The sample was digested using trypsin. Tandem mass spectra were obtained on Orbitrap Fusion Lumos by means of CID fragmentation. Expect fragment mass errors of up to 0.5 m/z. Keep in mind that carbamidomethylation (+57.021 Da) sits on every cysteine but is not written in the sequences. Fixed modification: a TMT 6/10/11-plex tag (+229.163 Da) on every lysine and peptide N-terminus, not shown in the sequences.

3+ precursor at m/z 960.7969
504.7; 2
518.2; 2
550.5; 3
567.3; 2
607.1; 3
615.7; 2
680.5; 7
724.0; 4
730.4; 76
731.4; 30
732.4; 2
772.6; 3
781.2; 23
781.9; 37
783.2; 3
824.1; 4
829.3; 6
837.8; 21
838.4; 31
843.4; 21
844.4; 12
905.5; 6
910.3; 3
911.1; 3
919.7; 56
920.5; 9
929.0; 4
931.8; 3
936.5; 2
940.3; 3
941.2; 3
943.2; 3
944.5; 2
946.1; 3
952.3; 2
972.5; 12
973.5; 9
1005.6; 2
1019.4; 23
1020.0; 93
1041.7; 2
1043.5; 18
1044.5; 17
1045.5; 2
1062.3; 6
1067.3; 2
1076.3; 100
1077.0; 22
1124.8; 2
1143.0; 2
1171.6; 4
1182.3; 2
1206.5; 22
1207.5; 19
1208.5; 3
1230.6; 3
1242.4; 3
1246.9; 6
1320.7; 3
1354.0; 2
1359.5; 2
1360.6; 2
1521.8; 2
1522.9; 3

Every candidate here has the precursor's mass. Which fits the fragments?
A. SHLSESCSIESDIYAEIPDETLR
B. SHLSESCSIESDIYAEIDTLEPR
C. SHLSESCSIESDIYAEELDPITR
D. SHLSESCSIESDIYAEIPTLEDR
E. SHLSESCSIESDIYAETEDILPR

Answer: A
Matched b and y ions stand at 24 for A, 20 for B, 19 for C, 21 for D and 18 for E.

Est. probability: 99%
Ion assignments: 518.2 is y4; 730.4 is y6 +PD; 843.4 is y7 +I; 972.5 is y8 +E; 1043.5 is y9 +A; 1206.5 is y10 +Y; 1521.8 is y13 +SDI; 567.3 is b3 +SHL; 783.2 is b5 +SE; 1230.6 is b9; 724.0 is b11^2 +ES; 781.2 is b12^2 +D; 837.8 is b13^2 +I; 919.7 is b14^2 +Y; 1019.4 is b16^2 +AE; 1076.3 is b17^2 +I; 731.4 is y6 iso1; 844.4 is y7 iso1; 973.5 is y8 iso1; 1207.5 is y10 iso1